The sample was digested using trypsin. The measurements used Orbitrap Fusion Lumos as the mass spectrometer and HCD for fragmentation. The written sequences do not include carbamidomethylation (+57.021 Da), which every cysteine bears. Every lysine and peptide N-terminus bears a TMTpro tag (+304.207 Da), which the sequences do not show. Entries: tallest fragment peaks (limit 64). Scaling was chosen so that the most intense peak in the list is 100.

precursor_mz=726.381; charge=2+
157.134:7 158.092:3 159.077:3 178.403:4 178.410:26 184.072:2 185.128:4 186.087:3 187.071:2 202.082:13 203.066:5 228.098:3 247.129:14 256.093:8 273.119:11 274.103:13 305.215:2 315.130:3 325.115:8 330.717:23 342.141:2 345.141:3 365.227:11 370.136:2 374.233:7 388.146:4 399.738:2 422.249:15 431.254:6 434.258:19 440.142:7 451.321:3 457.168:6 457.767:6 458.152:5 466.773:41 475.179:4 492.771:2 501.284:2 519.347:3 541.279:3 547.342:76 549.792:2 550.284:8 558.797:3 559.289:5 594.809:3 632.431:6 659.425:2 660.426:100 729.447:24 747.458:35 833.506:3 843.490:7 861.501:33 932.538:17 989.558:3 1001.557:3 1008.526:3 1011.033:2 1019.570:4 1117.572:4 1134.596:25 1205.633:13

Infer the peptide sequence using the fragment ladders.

The 2+ precursor ion, m/z 726.381, has neutral mass 1450.747 Da.

We read the b series from the N-terminus, starting from a proton (1.007):
b1 434.258: +433.251 = E with the terminal +304.21
b2 547.342: +113.084 = L/I
b3 660.426: +113.084 = L/I
b4 747.458: +87.032 = S
b5 861.501: +114.043 = N
b6 932.538: +71.037 = A
b7 1019.570: +87.032 = S
b8 1134.596: +115.026 = D
b9 1205.633: +71.037 = A
Going from the last b ion to the whole peptide (MH+ minus water): 228.11 = a gap, perhaps D + L/I, or E + V, or M + P

These singly charged ions give only part of the sequence: ELLSNASDA{228.11}. L = Leu or Ile.

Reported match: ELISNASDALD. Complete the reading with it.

LD weighs 228.111, for the gap of 228.11.
Calculated mass 1450.748 Da; observed 1450.747 Da.

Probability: 99%
Ions assigned: 157.134 internal-AL-CO; 158.092 internal-NA-CO; 159.077 internal-AS; 184.072 internal-SN-H2O; 185.128 internal-AL; 186.087 internal-NA; 187.071 internal-DA; 202.082 internal-SN; 203.066 internal-SD; 247.129 y_2; 256.093 internal-ASD-H2O; 273.119 internal-SNA; 274.103 internal-ASD; 305.215 whole tag; 345.141 internal-ASDA; 388.146 internal-NASD; 434.258 b_1; 519.347 a_2; 547.342 b_2; 632.431 a_3; 660.426 b_3; 729.447 b_4-H2O; 747.458 b_4; 833.506 a_5; 843.490 b_5-H2O; 861.501 b_5; 932.538 b_6; 1001.557 b_7-H2O; 1019.570 b_7; 1117.572 b_8-NH3; 1134.596 b_8; 1205.633 b_9